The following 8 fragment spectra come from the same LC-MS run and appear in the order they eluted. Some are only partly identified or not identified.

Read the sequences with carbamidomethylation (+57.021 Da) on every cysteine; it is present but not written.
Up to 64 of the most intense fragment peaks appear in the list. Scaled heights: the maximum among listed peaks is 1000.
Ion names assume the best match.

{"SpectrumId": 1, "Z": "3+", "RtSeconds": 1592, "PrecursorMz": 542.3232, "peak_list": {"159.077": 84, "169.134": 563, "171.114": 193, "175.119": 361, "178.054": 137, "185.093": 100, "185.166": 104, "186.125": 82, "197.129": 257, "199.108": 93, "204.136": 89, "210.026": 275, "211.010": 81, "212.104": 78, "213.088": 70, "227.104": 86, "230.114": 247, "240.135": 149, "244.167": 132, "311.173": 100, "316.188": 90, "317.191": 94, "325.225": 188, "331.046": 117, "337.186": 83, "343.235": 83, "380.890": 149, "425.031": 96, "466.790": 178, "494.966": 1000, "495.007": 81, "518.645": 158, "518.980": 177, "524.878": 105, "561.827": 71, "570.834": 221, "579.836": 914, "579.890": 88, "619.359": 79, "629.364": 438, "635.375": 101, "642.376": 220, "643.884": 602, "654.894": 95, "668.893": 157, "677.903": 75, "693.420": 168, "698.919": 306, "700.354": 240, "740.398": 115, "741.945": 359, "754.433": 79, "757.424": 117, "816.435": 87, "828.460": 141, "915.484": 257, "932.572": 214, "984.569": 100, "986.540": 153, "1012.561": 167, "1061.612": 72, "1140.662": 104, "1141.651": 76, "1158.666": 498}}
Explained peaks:
mz,ion
343.235,y_3 +PVK
932.572,y_8
466.790,y_8²⁺
1061.612,y_9 +E
1158.666,y_10 +P
579.836,y_10²⁺
643.884,y_11²⁺ +K
693.420,y_12²⁺ +V
741.945,y_13²⁺ +P
494.966,y_13³⁺
518.645,y_14³⁺ +A
240.135,b_3 +AAP
325.225,y_3-H2O
1140.662,y_10-H2O
1141.651,y_10-NH3
570.834,y_10-H2O²⁺
635.375,y_11-NH3²⁺
518.980,y_14³⁺ iso1
Likeliest peptide: AAPVKPEPKRPE[Dehydrated]PVK - 80%
Neutral mass: 1623.948 Da

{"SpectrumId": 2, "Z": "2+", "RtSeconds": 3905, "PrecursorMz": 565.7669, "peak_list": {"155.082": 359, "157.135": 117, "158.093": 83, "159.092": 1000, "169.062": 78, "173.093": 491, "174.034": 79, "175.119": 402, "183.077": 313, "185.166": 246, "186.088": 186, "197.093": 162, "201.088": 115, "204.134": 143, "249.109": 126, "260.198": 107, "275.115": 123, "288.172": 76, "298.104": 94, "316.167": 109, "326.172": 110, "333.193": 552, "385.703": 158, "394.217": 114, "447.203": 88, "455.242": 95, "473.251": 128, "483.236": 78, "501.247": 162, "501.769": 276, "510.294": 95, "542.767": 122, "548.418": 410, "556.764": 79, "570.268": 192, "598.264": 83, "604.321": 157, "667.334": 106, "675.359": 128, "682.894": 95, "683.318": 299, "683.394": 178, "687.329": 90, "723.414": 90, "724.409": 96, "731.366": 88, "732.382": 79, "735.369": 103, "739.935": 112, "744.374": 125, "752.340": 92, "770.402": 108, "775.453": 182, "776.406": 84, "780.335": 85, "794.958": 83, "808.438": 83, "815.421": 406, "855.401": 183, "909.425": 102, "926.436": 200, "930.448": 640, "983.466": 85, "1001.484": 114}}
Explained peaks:
mz,ion
333.193,y_2 +WK
501.247,y_4 +AD[Dehydrated]
687.329,y_5 +W
815.421,y_6 +K
930.448,y_7 +D
1001.484,y_8 +A
201.088,b_2 +EA
316.167,y_2-NH3
483.236,y_4-H2O
983.466,y_8-H2O
183.077,b_2-H2O
298.104,b_3-H2O
683.318,b_6-H2O
780.335,b_7-H2O
173.093,a_2
556.764,prec-H2O²⁺
169.062,internal AD[Dehydrated]
159.092,immonium W
Likeliest peptide: EADKWAD[Dehydrated]WK - 85%
Explained intensity: 42%; Protein's organism: Chlamydomonas reinhardtii; Neutral mass: 1129.519 Da

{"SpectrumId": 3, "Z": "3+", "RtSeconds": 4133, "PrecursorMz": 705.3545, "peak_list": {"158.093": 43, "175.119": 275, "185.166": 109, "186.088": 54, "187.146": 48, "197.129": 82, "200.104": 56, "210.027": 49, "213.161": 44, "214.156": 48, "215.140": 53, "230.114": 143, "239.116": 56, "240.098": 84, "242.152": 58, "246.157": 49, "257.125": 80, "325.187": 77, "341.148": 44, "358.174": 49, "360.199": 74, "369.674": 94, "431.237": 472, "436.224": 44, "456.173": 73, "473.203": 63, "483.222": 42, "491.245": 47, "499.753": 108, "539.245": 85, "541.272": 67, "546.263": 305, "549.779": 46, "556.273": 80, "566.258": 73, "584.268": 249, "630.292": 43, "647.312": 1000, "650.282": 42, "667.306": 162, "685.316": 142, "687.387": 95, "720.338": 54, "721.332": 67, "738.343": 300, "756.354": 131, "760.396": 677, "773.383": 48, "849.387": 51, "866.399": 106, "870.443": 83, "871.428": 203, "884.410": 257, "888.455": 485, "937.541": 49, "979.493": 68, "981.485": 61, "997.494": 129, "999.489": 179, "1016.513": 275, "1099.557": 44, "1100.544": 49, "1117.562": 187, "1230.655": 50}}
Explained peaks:
mz,ion
175.119,y_1 +R
246.157,y_2 +A
360.199,y_3 +N
431.237,y_4 +A
546.263,y_5 +D
647.312,y_6 +T
760.396,y_7 +L
888.455,y_8 +Q
1016.513,y_9 +Q
1117.562,y_10 +T
1230.655,y_11 +L
341.148,b_3 +TE[Dehydrated]Q
456.173,b_4 +D
584.268,b_5 +K
685.316,b_6 +T
756.354,b_7 +A
884.410,b_8 +Q
997.494,b_9 +L
549.779,b_10²⁺ +T
158.093,y_1-NH3
870.443,y_8-H2O
871.428,y_8-NH3
999.489,y_9-NH3
499.753,y_9-H2O²⁺
1099.557,y_10-H2O
1100.544,y_10-NH3
566.258,b_5-H2O
667.306,b_6-H2O
738.343,b_7-H2O
369.674,b_7-H2O²⁺
866.399,b_8-H2O
979.493,b_9-H2O
556.273,a_5
186.088,internal AN
187.146,internal LT-CO
197.129,internal LT-H2O
200.104,internal AQ
214.156,internal QL-CO
215.140,internal LT
230.114,internal TQ
240.098,internal E[Dehydrated]Q
242.152,internal QL
257.125,internal QQ
358.174,internal TQQ
483.222,internal E[Dehydrated]QDK
Likeliest peptide: TE[Dehydrated]QDKTAQLTQQLTDANAR - 55%; else T[Dehydrated]EQDKTAQLTQQLTDANAR - 20%; else TEQD[Dehydrated]KTAQLTQQLTDANAR - 15%
Protein's organism: Chlamydomonas reinhardtii; Neutral mass: 2113.042 Da

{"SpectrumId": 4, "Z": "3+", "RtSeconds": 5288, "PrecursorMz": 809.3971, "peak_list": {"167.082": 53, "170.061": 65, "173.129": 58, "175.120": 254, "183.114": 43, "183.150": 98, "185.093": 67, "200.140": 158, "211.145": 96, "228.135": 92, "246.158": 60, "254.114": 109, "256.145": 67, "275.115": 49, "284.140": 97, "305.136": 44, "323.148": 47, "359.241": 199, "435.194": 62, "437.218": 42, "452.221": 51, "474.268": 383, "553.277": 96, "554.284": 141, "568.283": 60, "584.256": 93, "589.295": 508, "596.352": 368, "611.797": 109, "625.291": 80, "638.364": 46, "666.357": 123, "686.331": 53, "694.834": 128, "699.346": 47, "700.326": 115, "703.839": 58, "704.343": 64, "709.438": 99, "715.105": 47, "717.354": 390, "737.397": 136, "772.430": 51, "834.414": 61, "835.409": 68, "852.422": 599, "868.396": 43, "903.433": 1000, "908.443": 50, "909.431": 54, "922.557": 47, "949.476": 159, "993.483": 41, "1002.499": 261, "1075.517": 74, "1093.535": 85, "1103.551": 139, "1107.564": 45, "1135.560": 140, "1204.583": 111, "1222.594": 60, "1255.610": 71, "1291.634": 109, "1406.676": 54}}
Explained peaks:
mz,ion
175.120,y_1 +R
246.158,y_2 +A
359.241,y_3 +L
474.268,y_4 +D
589.295,y_5 +N[Deamidated]
717.354,y_6 +Q
903.433,y_7 +W
452.221,y_7²⁺
1002.499,y_8 +V
1103.551,y_9 +T
1291.634,y_11 +ST
228.135,b_2 +NL
553.277,b_5 +STH
666.357,b_6 +L
737.397,b_7 +A
852.422,b_8 +D
949.476,b_9 +P
1135.560,b_10 +W
568.283,b_10²⁺
1222.594,b_11 +S
611.797,b_11²⁺
699.346,y_6-H2O
700.326,y_6-NH3
834.414,b_8-H2O
1406.676,b_13-H2O
703.839,b_13-H2O²⁺
200.140,a_2
638.364,a_6
1107.564,a_10
256.145,internal PW-CO
284.140,internal PW
437.218,internal HLAD
704.343,b_13-H2O²⁺ iso1
Likeliest peptide: NLSTHLADPWSTTVWQN[Deamidated]DLAR - 99%
Explained intensity: 70%; Protein's organism: Chlamydomonas reinhardtii; Neutral mass: 2425.169 Da

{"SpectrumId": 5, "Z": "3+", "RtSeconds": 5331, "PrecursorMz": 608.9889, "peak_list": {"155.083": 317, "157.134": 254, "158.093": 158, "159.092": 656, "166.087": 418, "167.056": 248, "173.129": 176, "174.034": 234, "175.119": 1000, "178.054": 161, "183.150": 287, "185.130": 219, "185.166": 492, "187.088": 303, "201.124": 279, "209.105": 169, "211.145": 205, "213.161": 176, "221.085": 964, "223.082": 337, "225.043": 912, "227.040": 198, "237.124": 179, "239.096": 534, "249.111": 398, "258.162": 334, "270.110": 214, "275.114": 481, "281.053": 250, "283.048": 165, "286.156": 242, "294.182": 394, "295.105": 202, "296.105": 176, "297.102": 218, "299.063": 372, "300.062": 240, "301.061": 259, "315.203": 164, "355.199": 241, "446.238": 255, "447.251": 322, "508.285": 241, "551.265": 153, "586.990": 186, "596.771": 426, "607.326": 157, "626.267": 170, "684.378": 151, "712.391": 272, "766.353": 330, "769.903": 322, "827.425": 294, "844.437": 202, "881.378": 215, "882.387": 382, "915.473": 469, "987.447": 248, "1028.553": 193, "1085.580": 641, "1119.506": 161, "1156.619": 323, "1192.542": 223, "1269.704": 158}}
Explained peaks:
mz,ion
294.182,y_2 +FK
844.437,y_7
915.473,y_8 +A
1028.553,y_9 +I
1085.580,y_10 +G
1156.619,y_11 +A
1269.704,y_12 +L
712.391,y_14²⁺ +GP
769.903,y_15²⁺ +D
286.156,b_2 +VW
258.162,a_2
270.110,internal DGP
159.092,immonium W
Likeliest peptide: VWDGPLAGIAHVEGQFK via the M+1 peak - 99%
Explained intensity: 22%; Protein's organism: Chlamydomonas reinhardtii; Neutral mass: 1823.945 Da (M+1 peak)

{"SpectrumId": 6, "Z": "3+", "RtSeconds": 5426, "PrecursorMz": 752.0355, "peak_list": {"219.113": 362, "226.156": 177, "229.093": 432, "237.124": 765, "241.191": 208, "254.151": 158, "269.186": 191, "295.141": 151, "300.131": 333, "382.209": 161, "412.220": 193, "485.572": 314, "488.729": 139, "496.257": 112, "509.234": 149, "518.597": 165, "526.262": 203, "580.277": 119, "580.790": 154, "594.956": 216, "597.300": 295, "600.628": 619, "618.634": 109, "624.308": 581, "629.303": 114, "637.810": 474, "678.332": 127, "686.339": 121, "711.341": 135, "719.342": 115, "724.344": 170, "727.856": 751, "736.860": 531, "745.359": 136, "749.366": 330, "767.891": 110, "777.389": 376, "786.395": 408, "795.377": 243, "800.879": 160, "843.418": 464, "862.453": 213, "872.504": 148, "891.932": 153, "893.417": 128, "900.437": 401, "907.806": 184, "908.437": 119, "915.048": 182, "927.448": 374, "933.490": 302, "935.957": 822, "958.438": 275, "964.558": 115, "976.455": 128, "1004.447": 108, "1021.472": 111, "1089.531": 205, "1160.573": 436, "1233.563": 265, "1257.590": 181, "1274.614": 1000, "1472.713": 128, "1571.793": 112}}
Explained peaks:
mz,ion
237.124,y_2 +AF
254.151,b_3 +GPV
382.209,b_4 +Q
496.257,b_5 +N
976.455,b_9
488.729,b_9²⁺
1089.531,b_10 +L
1160.573,b_11 +A
580.790,b_11²⁺
1274.614,b_12 +N
637.810,b_12²⁺
686.339,b_13²⁺ +P
1472.713,b_14 +T
736.860,b_14²⁺
1571.793,b_15 +V
786.395,b_15²⁺
843.418,b_16²⁺ +N
900.437,b_17²⁺ +N
935.957,b_18²⁺ +A
219.113,y_2-H2O
958.438,b_9-H2O
1257.590,b_12-NH3
629.303,b_12-NH3²⁺
727.856,b_14-H2O²⁺
777.389,b_15-H2O²⁺
891.932,b_17-NH3²⁺
927.448,b_18-NH3²⁺
226.156,a_3
229.093,internal NN
300.131,internal NNA
412.220,internal NPTV
526.262,internal PTVNN
597.300,internal PTVNNA
Likeliest peptide: GPVQNLDDHLANPTVNNAFAF - 99%
Explained intensity: 64%; Neutral mass: 2253.085 Da

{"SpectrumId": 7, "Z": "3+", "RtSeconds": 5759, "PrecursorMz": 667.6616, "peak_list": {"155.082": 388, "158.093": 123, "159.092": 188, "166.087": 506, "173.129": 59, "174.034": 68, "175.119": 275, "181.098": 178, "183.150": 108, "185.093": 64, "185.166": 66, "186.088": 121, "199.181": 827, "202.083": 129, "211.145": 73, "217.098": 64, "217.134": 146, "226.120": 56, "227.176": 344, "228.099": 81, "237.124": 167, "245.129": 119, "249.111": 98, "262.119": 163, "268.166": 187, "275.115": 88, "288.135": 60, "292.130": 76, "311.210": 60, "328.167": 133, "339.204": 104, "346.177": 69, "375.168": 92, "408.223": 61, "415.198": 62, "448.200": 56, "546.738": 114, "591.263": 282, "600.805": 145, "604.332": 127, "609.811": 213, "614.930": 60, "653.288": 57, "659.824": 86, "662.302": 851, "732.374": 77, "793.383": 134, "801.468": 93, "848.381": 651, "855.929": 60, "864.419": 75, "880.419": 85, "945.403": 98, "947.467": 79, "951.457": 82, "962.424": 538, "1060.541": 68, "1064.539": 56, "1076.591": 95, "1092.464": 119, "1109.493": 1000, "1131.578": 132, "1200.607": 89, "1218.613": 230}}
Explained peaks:
mz,ion
166.087,y_1 +F
237.124,y_2 +A
155.082,b_2 +GP
268.166,b_3 +L
339.204,b_4 +A
947.467,b_9
1060.541,b_10 +L
1131.578,b_11 +A
1218.613,b_12 +S
609.811,b_12²⁺
1200.607,b_12-H2O
600.805,b_12-H2O²⁺
311.210,a_4
328.167,internal PFT-H2O
346.177,internal PFT
Likeliest peptide: GPLANLDEHLASPFTSNAF - 99%
Explained intensity: 23%; Protein's organism: Chlamydomonas reinhardtii; Neutral mass: 1999.963 Da

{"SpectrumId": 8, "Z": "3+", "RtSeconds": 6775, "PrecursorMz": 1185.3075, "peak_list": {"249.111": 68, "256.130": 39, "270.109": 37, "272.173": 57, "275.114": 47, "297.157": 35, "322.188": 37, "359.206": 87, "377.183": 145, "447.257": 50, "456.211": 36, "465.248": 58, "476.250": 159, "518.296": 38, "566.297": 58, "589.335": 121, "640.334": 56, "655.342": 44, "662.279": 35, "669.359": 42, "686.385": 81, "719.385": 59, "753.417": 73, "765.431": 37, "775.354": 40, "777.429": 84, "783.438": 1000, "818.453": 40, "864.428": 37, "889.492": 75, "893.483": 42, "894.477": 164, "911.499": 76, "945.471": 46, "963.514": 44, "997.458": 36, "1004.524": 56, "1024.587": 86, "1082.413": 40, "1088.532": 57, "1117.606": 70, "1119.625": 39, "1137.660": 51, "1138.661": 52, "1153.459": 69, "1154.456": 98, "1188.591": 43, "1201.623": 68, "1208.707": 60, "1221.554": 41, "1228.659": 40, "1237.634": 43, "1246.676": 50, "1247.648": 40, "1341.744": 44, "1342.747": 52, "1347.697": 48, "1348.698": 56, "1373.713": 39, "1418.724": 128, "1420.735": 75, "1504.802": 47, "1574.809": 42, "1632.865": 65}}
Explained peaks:
mz,ion
447.257,y_5
518.296,y_6 +A
783.438,y_9 +PPA
911.499,y_10 +Q
1024.587,y_11 +L
1137.660,y_12 +L
1208.707,y_13 +A
377.183,b_3 +TFQ
476.250,b_4 +V
589.335,b_5 +L
686.385,b_6 +P
945.471,b_9 +DGS
1228.659,b_12 +VLA
1341.744,b_13 +L
1504.802,b_14 +Y
765.431,y_9-H2O
893.483,y_10-H2O
894.477,y_10-NH3
1246.676,y_27-NH3²⁺
669.359,b_6-NH3
256.130,internal PSA
270.109,internal PDG
297.157,internal PAAG
456.211,internal PDGSV
465.248,internal PPAAGA
1138.661,y_12 iso1
1342.747,b_13 iso1
Likeliest peptide: TFQVLPDGSVLALYGDPSAAGTALALLQPPAAGATAK via the M+1 peak - 90%
Explained intensity: 56%; Protein's organism: Chlamydomonas reinhardtii; Neutral mass: 3552.901 Da (M+1 peak)

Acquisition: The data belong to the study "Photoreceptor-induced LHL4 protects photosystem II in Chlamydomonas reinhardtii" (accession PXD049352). Sample source (organism): Chlamydomonas reinhardtii. The study examines how the LHC-like protein LHL4, induced by UV-B and blue light photoreceptor signalling in Chlamydomonas reinhardtii, protects photosystem II under light stress. Crosslinking mass spectrometry was applied to LHL4-containing blue native gel bands from thylakoids to map its interaction with monomeric photosystem II core complexes. Mildly lysed cells crosslinked with DMTMM, thylakoids purified and separated by BN-PAGE; LHL4 bands excised, re-crosslinked, in-gel digested; 180 min LC gradient, Orbitrap Exploris 480, stepped HCD, charge 3-8. The digestion used trypsin. Tandem mass spectra were obtained on Orbitrap Exploris 480.